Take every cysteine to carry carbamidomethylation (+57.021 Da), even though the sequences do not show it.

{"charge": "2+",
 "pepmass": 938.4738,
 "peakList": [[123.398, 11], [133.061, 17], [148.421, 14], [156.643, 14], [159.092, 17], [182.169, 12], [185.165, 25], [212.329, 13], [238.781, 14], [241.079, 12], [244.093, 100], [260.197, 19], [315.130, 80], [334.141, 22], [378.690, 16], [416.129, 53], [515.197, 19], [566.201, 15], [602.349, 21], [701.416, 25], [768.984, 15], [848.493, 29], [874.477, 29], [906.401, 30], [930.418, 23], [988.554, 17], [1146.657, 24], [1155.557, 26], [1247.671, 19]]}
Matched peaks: y2 +IK (260.197); y6 (602.349); y7 +V (701.416); y8 +F (848.493); y11 +GQL (1146.657); b2 +DQ (244.093); b3 +A (315.130)
Leading candidate: DQAADQTGQLFVGDAVIK (90%)
PTMs: none
Monoisotopic mass: 1874.9374 Da
Matched intensity: 41%
Backbone bonds with an ion: 7 of 17
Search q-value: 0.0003
Neutral mass: 1874.933 Da

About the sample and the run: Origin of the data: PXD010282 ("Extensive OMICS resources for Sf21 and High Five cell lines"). Organisms in this study: Spodoptera frugiperda and Trichoplusia ni. Sample conditions: strain: High Five; material: cells; extract: tryptic peptides, high pH reversed-phase prefractionated; method: MaxQuant Andromeda peak list, HCD FTMS. The proteins were cleaved with trypsin. The software merged each recognised isotope cluster into one peak at charge 1.